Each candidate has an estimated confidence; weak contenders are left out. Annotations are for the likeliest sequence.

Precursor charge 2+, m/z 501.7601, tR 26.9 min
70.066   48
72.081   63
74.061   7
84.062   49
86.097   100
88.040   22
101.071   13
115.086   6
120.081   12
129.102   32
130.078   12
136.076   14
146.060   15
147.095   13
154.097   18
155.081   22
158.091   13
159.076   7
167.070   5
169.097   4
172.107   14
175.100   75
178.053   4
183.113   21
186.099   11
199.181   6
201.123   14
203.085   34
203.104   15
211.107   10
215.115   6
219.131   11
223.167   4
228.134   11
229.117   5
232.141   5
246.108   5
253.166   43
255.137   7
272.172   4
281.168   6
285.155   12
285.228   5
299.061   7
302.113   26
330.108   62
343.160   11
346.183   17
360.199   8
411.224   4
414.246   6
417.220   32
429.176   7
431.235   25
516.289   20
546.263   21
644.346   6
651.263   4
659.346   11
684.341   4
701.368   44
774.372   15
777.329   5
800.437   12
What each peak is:
* 232.141 = y2
* 346.183 = y4
* 417.220 = y5
* 516.289 = y6
* 644.346 = y7
* 701.368 = y8
* 800.437 = y9
* 203.085 = b2
* 158.091 = y1-NH3
* 215.115 = y2-NH3
* 684.341 = y8-NH3
* 228.134 = internal VAG
* 285.155 = internal VGQ
* 72.081 = imm. V
* 101.071 = imm. Q
Ranking:
  AMVGQVAGGGR, 99%
Modified residues: none
Formula: C40H71N15O13S
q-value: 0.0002
Measured neutral mass: 1001.506 Da
Stretches of unproven order: A1-M2, G10-R11

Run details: Sample details: organism: Physcomitrella patens. The digesting enzyme was trypsin. Mass spectrometer used: Q Exactive.